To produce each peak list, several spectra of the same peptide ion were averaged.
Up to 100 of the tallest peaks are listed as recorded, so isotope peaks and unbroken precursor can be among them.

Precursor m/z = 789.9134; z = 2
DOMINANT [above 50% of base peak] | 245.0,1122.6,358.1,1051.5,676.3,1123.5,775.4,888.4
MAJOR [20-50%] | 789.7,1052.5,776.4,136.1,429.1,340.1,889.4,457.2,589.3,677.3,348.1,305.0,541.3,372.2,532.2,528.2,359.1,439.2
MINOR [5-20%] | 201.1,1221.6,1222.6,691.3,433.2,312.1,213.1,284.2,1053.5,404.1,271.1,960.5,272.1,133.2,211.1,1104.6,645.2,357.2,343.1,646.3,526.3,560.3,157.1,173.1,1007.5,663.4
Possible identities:
1. EDLVAYLVSGC[Carbamidomethyl]KPK | 99%
Modifications: carbamidomethylation on C11
Elemental formula: C70H115N17O22S
Calculated mass: 1577.8123 Da
Cleavages seen: 10 of 13
Stretches of unproven order: E1-D2, K12-K14
Fragment annotation: imm Y = 136.1, b2 = 245.0, b3-18 = 340.1, b3 = 358.1, b3 iso1 = 359.1, y3 = 372.2, a4 = 429.1, b4-18 = 439.2, b4 = 457.2, y9(2+) = 526.3, b5 = 528.2, y4 = 532.2, y5 = 589.3, a6 = 663.4, y6 = 676.3, y6 iso1 = 677.3, b6 = 691.3, y7 = 775.4, y7 iso1 = 776.4, y8 = 888.4, y8 iso1 = 889.4, y9 = 1051.5, y9 iso1 = 1052.5, y10-18 = 1104.6, y10 = 1122.6, y10 iso1 = 1123.5, y11 = 1221.6, y11 iso1 = 1222.6

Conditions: Origin (species): Zea mays. The data were collected using HCD fragmentation. Fragments were measured at unit resolution, so match them within 0.5 m/z.